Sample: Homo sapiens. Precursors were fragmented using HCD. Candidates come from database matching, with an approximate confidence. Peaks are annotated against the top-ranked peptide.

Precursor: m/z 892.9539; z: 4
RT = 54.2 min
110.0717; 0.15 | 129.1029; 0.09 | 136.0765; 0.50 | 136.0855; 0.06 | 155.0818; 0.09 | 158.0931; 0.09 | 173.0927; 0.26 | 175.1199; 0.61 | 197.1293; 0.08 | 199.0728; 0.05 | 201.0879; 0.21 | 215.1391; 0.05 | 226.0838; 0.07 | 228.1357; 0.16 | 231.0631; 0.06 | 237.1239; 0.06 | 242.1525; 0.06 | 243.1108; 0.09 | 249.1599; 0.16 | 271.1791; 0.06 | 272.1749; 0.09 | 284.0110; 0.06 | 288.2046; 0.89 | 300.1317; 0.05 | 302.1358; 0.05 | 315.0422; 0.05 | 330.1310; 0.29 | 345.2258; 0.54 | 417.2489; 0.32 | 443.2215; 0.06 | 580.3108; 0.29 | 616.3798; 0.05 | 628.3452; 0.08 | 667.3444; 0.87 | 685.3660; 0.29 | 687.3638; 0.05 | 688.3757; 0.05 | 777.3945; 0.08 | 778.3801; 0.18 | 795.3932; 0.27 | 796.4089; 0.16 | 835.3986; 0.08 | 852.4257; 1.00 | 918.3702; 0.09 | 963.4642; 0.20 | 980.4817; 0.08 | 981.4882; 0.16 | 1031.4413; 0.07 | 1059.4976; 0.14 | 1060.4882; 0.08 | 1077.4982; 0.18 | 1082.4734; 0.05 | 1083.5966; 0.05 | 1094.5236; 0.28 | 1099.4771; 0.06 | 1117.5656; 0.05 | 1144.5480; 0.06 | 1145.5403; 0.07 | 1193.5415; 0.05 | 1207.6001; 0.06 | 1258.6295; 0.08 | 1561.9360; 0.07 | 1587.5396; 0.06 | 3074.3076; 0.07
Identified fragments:
175.1199 y1 +R
288.2046 y2 +I
417.2489 y3 +E
580.3108 y4 +Y
667.3444 y5 +S
852.4257 y7 +GQ
980.4817 y8 +Q
1094.5236 y9 +N
1207.6001 y10 +L
158.0931 y1-NH3
271.1791 y2-NH3
777.3945 y6-H2O
778.3801 y6-NH3
835.3986 y7-NH3
963.4642 y8-NH3
1077.4982 y9-NH3
1144.5480 b11-H2O
1145.5403 b11-NH3
155.0818 int(AT-H2O)
173.0927 int(AT)
197.1293 int(TL-H2O)
215.1391 int(TL)
228.1357 int(LN)
243.1108 int(NQ)
300.1317 int(NQG)
110.0717 imm(H)
136.0765 imm(Y)
Best match: QYVLC(cam)AATSPAVKLHDETLTYLNQGQSYEIR
Confidence: fairly confident, 90%
Other candidates: nothing close
Modifications: carbamidomethylation on C5; Molecular formula: C157H246N42O51S; Intensity explained: 63%; Cleavages seen: 9 of 30; Protein match: Alpha-globin transcription factor CP2 (TFCP2, Q12800); Position in protein: 68-98; Protein's organism: Homo sapiens